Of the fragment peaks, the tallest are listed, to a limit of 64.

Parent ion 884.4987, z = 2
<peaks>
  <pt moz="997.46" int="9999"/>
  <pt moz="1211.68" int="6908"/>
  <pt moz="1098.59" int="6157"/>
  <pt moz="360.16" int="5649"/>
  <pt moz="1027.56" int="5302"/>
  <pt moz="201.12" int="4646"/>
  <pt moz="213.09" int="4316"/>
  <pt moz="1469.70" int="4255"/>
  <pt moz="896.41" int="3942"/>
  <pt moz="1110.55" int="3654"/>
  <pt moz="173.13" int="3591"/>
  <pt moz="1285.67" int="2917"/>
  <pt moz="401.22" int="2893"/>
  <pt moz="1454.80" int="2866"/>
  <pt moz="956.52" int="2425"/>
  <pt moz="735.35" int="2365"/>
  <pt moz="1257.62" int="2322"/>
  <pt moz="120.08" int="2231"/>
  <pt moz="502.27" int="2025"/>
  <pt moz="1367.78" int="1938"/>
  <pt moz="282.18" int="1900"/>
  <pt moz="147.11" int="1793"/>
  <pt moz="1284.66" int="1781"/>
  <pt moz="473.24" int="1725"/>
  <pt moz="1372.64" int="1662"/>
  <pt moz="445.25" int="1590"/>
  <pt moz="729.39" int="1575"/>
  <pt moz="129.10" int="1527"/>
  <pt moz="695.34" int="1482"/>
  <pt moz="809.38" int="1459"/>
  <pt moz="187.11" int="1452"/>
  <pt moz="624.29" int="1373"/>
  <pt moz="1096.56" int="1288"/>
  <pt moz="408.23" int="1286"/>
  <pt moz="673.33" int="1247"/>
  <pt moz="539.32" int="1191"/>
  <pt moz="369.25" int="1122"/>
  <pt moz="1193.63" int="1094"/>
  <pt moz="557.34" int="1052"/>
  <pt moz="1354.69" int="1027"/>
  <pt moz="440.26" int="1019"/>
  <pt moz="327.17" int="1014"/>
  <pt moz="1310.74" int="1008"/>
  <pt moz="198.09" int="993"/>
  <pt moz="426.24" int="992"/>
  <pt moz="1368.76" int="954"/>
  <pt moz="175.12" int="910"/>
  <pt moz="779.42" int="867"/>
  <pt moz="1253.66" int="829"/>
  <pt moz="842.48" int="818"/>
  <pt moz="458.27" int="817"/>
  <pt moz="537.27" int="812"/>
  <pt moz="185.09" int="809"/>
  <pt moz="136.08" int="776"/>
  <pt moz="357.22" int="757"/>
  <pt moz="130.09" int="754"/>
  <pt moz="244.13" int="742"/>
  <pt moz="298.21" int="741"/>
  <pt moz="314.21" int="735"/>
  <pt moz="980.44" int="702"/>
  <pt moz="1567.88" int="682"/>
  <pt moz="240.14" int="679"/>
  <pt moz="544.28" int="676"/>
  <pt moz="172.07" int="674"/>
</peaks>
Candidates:
* TVISGVLAANLNLTPER | almost certain
Modified residues: none | Chemical formula: C77H134N22O25 | Explained intensity: 38% | Organism: Saccharomyces cerevisiae | Order not fixed by the main ion series: T1-V2, S4-G5, N12-L13, P15-E16
Ions assigned: y1 175.12; y3 401.22; y4 502.27; y6 729.39; y7 842.48; y8 956.52; y9 1027.56; y10 1098.59; y11 1211.68; y12 1310.74; y14 1454.80; y15 1567.88; b2 201.12; b3 314.21; b14 1367.78; b5-H2O 440.26; b6-H2O 539.32; a2 173.13; SGV internal 244.13; VISG internal 357.22; NLTP internal 426.24
Further peaks fit a co-eluting peptide: VSLPDFITSNASENFK (2+, m/z 884.94): y1 147.11; b2 187.11; y3 408.23; y4 537.27; y6 695.34; y7 809.38; y8 896.41; y9 997.46; y10 1110.55; y11 1257.62; y12 1372.64; y13 1469.70

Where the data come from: The sample was obtained from Saccharomyces cerevisiae. Conditions of this sample: material: mitochondria; method: Orbitrap Exploris 480, DDA positive mode. Protease used: trypsin.